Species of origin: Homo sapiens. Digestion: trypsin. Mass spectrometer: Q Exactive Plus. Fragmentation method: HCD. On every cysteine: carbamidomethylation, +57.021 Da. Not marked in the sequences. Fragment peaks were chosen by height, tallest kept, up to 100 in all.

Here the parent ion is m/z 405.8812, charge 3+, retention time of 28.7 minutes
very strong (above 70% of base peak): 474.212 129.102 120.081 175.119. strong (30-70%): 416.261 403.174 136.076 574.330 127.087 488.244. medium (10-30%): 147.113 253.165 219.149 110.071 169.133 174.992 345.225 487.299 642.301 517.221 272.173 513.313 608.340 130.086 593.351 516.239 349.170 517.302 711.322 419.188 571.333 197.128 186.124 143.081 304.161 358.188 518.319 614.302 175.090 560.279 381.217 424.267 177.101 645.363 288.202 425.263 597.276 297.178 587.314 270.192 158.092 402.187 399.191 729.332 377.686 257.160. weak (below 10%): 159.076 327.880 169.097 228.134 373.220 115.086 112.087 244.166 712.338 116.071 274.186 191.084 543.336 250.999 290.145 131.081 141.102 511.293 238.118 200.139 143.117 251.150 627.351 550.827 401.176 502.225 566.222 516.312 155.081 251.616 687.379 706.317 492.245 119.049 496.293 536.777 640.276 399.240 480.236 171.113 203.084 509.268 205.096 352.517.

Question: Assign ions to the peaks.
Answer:
y_1 +R	175.12
y_2 +V	274.19
y_3 +A	345.23
y_4 +A	416.26
y_5 +A	487.30
y_6 +S	574.33
y_7 +A	645.36
b_3 +RMD	403.17
b_4 +A	474.21
b_6 +PA	642.30
b_7 +S	729.33
y_1-NH3	158.09
y_2-NH3	257.16
y_4-NH3	399.24
y_7-H2O	627.35
b_7-H2O	711.32
a_6	614.30
imm R-NH3	112.09

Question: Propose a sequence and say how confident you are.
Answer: RMDAPASAAAVR, 99%

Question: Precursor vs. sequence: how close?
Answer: Expected m/z 405.8803; deviation +2.3 ppm.

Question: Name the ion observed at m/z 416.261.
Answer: Assignment for m/z 416.261: y_4, i.e. the last 4 residues (AAVR), charge 1+.

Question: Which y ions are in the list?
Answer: y1, y2, y3, y4, y5, y6 and y7.